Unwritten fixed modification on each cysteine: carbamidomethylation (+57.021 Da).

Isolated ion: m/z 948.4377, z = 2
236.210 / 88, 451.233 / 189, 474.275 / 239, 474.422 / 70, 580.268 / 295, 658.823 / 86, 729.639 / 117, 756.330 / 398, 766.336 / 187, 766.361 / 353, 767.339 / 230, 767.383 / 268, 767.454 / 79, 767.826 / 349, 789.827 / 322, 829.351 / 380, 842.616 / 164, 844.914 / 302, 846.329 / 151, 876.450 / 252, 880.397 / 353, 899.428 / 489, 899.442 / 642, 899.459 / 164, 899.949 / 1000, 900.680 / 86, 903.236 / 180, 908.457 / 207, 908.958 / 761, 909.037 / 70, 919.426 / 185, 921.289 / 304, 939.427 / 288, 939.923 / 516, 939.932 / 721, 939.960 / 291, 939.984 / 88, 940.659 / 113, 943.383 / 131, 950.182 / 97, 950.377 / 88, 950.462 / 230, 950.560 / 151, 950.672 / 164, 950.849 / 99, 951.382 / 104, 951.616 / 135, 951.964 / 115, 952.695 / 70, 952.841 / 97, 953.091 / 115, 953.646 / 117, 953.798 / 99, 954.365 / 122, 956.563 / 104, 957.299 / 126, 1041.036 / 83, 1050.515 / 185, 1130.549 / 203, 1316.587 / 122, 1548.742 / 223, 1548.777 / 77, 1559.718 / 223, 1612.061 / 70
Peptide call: HIAEEADRKY[+79.9663]EEVAR
Probability correct: 90%
Other contenders: none in contention
Molecular formula: C77H123N24O30P
Calculated monoisotopic mass: 1894.8575 Da
Precursor error: +1.8 ppm
Explained intensity: 30%
Order not shown by the fragments: H1-E4, A6-D7, R8-K9, Y10-E11, E12-R15
Peak assignments: b4 451.23 | y4 474.28 | b5 580.27 | b7 766.34 | b12-17^2+ 767.83 | y6 846.33 | prec-98^2+ 899.44 | prec-98^2+ isotope 899.95 | prec-18^2+ 939.43 | prec-17^2+ 939.92 | b9 1050.52 | y8 1130.55 | y10 1316.59

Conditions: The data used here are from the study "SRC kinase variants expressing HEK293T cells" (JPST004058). Organism of origin: Homo sapiens. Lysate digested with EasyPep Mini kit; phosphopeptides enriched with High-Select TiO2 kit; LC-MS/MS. Experimental condition: strain: HEK293T; material: cell lysate; extract: TiO2 phosphopeptide enrichment. Digest: trypsin.